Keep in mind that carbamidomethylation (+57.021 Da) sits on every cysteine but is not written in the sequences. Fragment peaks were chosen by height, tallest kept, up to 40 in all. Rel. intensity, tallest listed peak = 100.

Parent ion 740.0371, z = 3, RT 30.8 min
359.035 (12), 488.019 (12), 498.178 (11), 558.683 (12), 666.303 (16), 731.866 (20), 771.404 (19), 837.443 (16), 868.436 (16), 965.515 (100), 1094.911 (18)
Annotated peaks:
771.404,y_7
868.436,y_8 +P
965.515,y_9 +P
Candidate: LIM[Oxidation]DNYDIMKPPPNPNTTK
Estimated confidence: outside chance, 35%
Could also be: LIMDNYDIM[Oxidation]KPPPNPNTTK [outside chance, 25%]
Observed mass: 2217.089 Da

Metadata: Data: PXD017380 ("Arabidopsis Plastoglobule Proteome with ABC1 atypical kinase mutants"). The analysed material came from Arabidopsis thaliana. Sample conditions: strain: Col-0; time: 2.5 weeks growth; medium: soil, 16 hour photoperiod. Digestion: trypsin. Instrument of acquisition: Q Exactive.